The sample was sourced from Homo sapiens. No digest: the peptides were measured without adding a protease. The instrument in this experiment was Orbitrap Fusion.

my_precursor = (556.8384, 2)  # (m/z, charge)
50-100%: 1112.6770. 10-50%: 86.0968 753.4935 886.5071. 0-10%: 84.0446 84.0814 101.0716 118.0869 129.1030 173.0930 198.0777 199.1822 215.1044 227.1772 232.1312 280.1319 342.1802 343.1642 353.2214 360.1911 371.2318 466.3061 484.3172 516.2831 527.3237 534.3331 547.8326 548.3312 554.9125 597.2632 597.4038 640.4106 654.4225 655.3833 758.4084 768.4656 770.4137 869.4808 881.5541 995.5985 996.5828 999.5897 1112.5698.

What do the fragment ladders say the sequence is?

For precursor m/z 556.8384 and charge 2+: neutral mass 1111.662 Da.

From a start of water plus a proton (19.018), the y ions read from the C-terminal end:
y1 118.0869: +99.0691 = V
y2 232.1312: +114.0443 = N
y3 360.1911: +128.0599 = Q
y ion 516.2831: +156.0920 = possibly R, or G + V
y ion 758.4084: +242.1253 = possibly E + L/I, or K + N
y ion 886.5071: +128.0987 = K
y ion 999.5897: +113.0826 = L/I
From the end of the y ladder to the whole peptide (MH+): 113.08 = L/I

b-ion series, N-terminus onward, starting at 1.007 (a proton):
b2 227.1772: +226.1699 = perhaps L/I + L/I
b4 484.3172: +257.1400 = possibly E + K, or R + T
b5 597.4038: +113.0866 = L/I
b6 654.4225: +57.0187 = G
b7 753.4935: +99.0710 = V
b8 881.5541: +128.0606 = Q
b9 995.5985: +114.0444 = N
Step from the final b ion to the whole peptide (MH+ - H2O): 99.06 = V

b 484.3172 plus y 758.4084 differs from the neutral mass plus two protons by 129.05 = E

Peptide: ILKEIGVQNV | calculated mass: 1111.660 Da. The steps do not tell L from I, so the letters chosen there are not shown by the ladders.

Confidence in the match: 0.99
Ions assigned: {"118.0869": "y1+", "232.1312": "y2+", "360.1911": "y3+", "516.2831": "y5+", "758.4084": "y7+", "886.5071": "y8+", "999.5897": "y9+", "227.1772": "b2+", "484.3172": "b4+", "597.4038": "b5+", "654.4225": "b6+", "753.4935": "b7+", "881.5541": "b8+", "995.5985": "b9+", "215.1044": "y2-NH3+", "342.1802": "y3-H2O+", "343.1642": "y3-NH3+", "869.4808": "y8-NH3+", "466.3061": "b4-H2O+", "199.1822": "a2+", "547.8326": "p-H2O++", "548.3312": "p-NH3++", "1112.6770": "p+", "353.2214": "int. LKE-H2O", "371.2318": "int. LKE", "84.0446": "imm. E-H2O", "84.0814": "imm. K-NH3", "86.0968": "imm. L/I", "101.0716": "imm. Q"}